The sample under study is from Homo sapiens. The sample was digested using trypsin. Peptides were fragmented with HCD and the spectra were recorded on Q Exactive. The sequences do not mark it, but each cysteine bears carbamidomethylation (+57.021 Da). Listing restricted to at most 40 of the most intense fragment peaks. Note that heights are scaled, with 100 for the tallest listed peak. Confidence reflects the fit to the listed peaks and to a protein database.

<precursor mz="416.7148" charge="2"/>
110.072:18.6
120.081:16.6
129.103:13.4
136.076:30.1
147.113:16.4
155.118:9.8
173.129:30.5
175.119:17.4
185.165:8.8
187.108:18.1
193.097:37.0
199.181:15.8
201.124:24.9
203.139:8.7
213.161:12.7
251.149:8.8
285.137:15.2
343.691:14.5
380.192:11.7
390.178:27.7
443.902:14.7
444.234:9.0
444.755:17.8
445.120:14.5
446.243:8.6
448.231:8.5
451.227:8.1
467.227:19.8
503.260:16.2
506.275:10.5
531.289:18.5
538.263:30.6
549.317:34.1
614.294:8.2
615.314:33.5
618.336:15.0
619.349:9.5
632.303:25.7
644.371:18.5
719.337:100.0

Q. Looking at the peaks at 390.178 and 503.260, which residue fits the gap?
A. The interval measures 113.082 and matches leucine or isoleucine (L/I), residue mass 113.084.

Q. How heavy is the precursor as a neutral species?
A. 831.415 Da; that is (m/z − 1.00728) times 2.

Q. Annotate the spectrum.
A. 110.072 H immonium, 136.076 Y immonium, 173.129 a2, 201.124 b2, 380.192 internal ELH, 390.178 y3, 451.227 internal ELHA, 467.227 internal SELH, 503.260 y4, 614.294 y5-H2O, 632.303 y5, 719.337 y6

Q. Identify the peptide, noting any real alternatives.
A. LSELHAY
Certainty: strong

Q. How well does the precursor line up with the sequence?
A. Theory gives m/z 416.7136; the error is then +2.9 ppm.

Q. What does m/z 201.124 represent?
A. The m/z 201.124 peak is b2, meaning the first 2 residues (LS), charge 1+.

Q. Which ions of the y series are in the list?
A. y3, y4, y5 and y6.